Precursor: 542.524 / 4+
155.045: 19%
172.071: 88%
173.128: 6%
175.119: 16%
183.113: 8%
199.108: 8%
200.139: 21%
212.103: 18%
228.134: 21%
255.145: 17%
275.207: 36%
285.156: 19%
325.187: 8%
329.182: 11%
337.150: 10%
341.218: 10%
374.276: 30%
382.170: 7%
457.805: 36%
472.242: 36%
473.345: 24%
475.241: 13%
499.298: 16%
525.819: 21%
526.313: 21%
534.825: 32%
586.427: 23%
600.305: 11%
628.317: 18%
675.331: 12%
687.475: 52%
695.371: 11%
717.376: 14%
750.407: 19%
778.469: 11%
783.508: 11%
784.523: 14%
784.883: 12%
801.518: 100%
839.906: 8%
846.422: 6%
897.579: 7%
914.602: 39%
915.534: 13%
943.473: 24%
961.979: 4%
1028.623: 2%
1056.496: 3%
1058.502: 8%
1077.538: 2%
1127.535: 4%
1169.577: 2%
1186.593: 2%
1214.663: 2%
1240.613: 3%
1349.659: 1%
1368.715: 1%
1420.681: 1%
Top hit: FPNLQFAYKDPEKNWNR
How sure: 0.99
Runners-up: nothing close
Mods: none | Elemental formula: C101H143N27O27 | Matched intensity: 15% | Cleavages seen: 10 of 16 | Taxon: Mus musculus | Order not shown by the fragments: F1-P2, N3-F6, K13-N14, W15-N16
Fragment matches:
y7++	472.242
y7	943.473
y1	175.119
y5	717.376
y3	475.241
y10++	675.331
y8	1058.502
y13-NH3++	839.906
y6	846.422
y15++	961.979
y9-NH3	1169.577
y9	1186.593
y10	1349.659
y11	1420.681

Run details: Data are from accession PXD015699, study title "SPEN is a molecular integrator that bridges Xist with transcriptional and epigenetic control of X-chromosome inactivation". The sample was sourced from Mus musculus. Enzyme used for proteolysis: trypsin. Peptides were fragmented with HCD and the spectra were recorded on Q Exactive HF-X.